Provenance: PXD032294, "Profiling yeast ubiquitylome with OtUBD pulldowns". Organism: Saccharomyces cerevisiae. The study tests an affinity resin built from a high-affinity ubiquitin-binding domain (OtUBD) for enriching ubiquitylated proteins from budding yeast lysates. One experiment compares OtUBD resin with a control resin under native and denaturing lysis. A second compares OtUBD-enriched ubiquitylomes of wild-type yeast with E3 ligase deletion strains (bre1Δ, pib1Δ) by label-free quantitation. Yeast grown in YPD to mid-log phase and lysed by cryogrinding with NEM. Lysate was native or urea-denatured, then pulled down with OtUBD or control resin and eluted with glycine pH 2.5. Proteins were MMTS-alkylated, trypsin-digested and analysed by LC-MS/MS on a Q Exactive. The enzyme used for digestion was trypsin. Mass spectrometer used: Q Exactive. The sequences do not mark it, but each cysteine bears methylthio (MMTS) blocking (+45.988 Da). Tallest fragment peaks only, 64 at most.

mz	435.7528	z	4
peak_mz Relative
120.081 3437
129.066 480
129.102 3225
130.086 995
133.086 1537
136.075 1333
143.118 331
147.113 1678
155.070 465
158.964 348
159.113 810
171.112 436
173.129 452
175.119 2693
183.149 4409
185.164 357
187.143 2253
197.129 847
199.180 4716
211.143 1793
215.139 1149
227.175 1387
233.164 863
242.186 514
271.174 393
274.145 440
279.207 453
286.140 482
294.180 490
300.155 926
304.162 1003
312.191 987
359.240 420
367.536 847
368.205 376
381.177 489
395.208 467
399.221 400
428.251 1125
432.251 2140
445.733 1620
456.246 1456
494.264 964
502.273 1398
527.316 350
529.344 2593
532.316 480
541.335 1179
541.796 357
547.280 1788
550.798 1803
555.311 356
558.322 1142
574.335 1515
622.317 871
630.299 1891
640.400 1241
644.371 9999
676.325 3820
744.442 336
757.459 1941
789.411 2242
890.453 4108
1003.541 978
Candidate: LKLGEVPLTLEDKER
Est. probability: 99%
Mods: none
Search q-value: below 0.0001
Source protein: CTP synthase 2 (URA8, P38627)
Protein positions: 268-282
Organism: Saccharomyces cerevisiae
Observed mass: 1738.982 Da
Residues whose order the peaks leave open: L1-K2, L3-E5
Peak identities: y(1) = 175.119 | y(2) = 304.162 | y(3) = 432.251 | y(4) = 547.280 | y(4)^2+ = 274.145 | y(5) = 676.325 | y(6) = 789.411 | y(6)^2+ = 395.208 | y(7) = 890.453 | y(7)^2+ = 445.733 | y(8) = 1003.541 | y(8)^2+ = 502.273 | y(9)^2+ = 550.798 | y(9)^3+ = 367.536 | b(2) = 242.186 | b(5) = 541.335 | b(5)^2+ = 271.174 | b(6) = 640.400 | y(9)-H2O^2+ = 541.796 | b(6)-NH3^2+ = 312.191 | internal GEV = 286.140 | internal LGE = 300.155 | internal LGEV = 399.221 | internal KLGE = 428.251